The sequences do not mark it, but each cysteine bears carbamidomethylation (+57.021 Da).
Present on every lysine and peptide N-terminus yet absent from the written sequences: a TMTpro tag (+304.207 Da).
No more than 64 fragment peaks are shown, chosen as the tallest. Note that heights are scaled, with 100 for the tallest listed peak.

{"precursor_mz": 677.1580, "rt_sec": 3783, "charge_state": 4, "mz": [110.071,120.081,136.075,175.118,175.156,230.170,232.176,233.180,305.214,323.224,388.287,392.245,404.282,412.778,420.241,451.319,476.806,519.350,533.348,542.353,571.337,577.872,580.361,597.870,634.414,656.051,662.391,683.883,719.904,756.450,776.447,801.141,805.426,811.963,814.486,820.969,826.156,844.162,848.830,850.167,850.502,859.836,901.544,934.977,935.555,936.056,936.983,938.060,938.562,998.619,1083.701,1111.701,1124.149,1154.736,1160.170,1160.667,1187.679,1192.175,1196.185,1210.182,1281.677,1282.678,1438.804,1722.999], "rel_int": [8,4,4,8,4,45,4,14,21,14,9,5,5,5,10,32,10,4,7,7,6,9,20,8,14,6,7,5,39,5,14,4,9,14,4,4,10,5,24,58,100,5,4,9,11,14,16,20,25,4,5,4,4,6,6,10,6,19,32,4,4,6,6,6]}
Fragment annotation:
451.319	y1 +K
580.361	y2 +E
1083.701	y4 +AK
542.353	y4++
1154.736	y5 +A
577.872	y5++
634.414	y6++ +I
756.450	y8++ +ED
820.969	y9++ +E
392.245	b1 +S
412.778	b2++ +K
476.806	b3++ +Q
533.348	b4++ +L
597.870	b5++ +E
662.391	b6++ +E
1438.804	b7 +D
719.904	b7++
776.447	b8++ +I
811.963	b9++ +A
305.214	whole tag
Peptide call: SKQLEEDIAAKEK
Reliability: secure, 99%
PTMs: only the fixed ones
Molecular formula: C95[13C]28H209N21[15N]8O36
Monoisotopic mass: 2704.6117 Da
Precursor mass error: -3.3 ppm
Intensity explained: 29%
Bonds covered: 11 of 12
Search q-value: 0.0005
Protein: Isoform 6 of Tropomyosin alpha-1 chain (TPM1, P09493-6)
Location: 36-48
Protein's organism: Homo sapiens
Measured neutral mass: 2704.603 Da

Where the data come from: The sample analysed here came from Homo sapiens. The sample was digested using trypsin. Instrument: Orbitrap Exploris 480 (fragmentation by HCD).